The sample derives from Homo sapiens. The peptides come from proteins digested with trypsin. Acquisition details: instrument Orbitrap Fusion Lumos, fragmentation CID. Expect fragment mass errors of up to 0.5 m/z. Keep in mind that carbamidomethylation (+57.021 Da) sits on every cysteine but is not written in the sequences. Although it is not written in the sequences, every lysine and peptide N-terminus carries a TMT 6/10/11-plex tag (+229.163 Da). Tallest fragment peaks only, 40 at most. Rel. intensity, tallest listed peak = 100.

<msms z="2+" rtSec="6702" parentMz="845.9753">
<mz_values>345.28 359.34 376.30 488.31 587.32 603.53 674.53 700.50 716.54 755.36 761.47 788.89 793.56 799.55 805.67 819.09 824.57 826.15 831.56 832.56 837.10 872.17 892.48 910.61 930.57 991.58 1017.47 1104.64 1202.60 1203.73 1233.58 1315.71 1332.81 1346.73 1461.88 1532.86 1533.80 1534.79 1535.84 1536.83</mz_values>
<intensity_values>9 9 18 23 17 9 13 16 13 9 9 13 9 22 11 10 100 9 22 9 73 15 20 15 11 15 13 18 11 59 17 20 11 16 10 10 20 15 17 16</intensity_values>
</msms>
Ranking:
  EEPTSIMNAIK 0.99
Modified residues: only the fixed ones
Molecular formula: C68[13C]8H129N15[15N]2O23S
Calculated monoisotopic mass: 1689.9377 Da
Precursor error: -1.0 ppm
Share of listed intensity explained: 34%
Bonds covered: 5 of 10
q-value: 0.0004
Protein match: PWWP domain-containing protein 2A (PWWP2A, Q96N64)
Residues: 304-314
Protein's organism: Homo sapiens
Peak annotations: 376.30 [y1], 674.53 [y4], 1203.73 [y9], 1332.81 [y10], 488.31 [b2], 1017.47 [b7], 1202.60 [b9], 1315.71 [b10], 755.36 [b5-H2O], 359.34 [b1 or y1-NH3], 837.10 [precursor-H2O(2+)]